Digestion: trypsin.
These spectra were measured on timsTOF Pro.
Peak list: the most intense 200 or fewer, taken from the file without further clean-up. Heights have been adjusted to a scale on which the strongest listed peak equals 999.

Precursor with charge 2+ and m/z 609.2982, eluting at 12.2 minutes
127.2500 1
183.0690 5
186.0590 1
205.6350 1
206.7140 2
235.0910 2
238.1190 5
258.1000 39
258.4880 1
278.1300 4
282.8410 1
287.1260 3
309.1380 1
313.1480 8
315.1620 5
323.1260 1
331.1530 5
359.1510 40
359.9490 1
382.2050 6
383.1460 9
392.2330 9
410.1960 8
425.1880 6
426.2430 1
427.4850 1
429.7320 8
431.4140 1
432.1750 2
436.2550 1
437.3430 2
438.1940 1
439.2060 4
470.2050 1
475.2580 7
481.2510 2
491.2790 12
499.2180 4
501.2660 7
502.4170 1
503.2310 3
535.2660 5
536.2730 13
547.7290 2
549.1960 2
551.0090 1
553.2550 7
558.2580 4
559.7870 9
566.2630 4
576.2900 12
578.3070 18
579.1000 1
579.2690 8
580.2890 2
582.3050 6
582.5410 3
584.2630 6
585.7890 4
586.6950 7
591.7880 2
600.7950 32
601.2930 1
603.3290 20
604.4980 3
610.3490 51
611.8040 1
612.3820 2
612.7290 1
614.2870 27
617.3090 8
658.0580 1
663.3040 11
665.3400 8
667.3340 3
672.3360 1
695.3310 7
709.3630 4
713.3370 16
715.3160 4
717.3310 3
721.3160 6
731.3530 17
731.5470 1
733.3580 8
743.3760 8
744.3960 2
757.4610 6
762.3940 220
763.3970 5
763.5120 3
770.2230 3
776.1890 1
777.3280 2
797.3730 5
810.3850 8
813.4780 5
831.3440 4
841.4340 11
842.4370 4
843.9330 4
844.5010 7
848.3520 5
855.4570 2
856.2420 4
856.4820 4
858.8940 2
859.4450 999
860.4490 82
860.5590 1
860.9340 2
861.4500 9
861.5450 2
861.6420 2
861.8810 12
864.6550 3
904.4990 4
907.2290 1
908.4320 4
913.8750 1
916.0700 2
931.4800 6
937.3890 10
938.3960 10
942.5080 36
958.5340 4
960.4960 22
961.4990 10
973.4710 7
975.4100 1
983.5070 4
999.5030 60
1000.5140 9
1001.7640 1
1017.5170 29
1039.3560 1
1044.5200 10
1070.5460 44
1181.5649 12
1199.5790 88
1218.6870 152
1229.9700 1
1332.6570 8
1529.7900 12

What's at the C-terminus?
That is lysine (K).

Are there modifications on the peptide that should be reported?
Yes, it carries acetylation on the N-terminus.

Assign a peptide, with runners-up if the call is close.
[Acetyl]-SAGTPPSSTGSVK
Probability: 99%

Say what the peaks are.
491.2790 y5, 578.3070 y6, 665.3400 y7, 762.3940 y8, 859.4450 y9, 960.4960 y10, 1017.5170 y11, 359.1510 b4, 553.2550 b6, 744.3960 y8-H2O, 841.4340 y9-H2O, 999.5030 y11-H2O, 1070.5460 y12-H2O, 536.2730 y12-NH3^2, 438.1940 b5-H2O, 600.7950 prec-NH3^2, 601.2930 prec-NH3^2 13C, 763.3970 y8 13C, 842.4370 y9-H2O 13C, 860.4490 y9 13C, 861.4500 y9 13C2, 961.4990 y10 13C, 1000.5140 y11-H2O 13C

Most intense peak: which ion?
At m/z 859.4450: y9, corresponding to the last 9 residues (PPSSTGSVK), charge 1+.